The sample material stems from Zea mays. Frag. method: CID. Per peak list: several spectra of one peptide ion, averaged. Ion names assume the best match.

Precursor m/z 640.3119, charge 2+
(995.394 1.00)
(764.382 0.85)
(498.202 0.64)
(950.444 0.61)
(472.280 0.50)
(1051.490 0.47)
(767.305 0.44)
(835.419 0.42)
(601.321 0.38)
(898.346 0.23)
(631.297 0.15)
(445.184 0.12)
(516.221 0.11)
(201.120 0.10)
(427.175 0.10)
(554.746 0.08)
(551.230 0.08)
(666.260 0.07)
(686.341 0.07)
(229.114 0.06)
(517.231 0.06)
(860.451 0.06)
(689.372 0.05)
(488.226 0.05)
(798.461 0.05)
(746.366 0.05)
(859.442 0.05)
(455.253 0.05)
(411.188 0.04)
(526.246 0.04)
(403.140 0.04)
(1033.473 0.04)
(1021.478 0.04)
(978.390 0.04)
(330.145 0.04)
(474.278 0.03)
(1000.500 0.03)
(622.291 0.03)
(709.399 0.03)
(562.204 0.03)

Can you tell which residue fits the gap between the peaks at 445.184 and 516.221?
The observed gap, 71.037, agrees with the residue mass of alanine (A), 71.037.

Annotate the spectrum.
a2 (201.120) | b2 (229.114) | b4-H2O (427.175) | b4 (445.184) | y4-NH3 (455.253) | y4 (472.280) | a5 (488.226) | b5 (516.221) | b5 isotope (517.231) | y9++ (526.246) | y5 (601.321) | precursor-H2O++ (631.297) | y6-H2O (746.366) | y6 (764.382) | y7 (835.419) | y8 (950.444) | y9-H2O (1033.473) | y9 (1051.490)

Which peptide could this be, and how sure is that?
DLTDAYEPLSR
Reliability: 99%

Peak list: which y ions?
y4, y5, y6, y7, y8 and y9.

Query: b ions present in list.
b2, b4 and b5.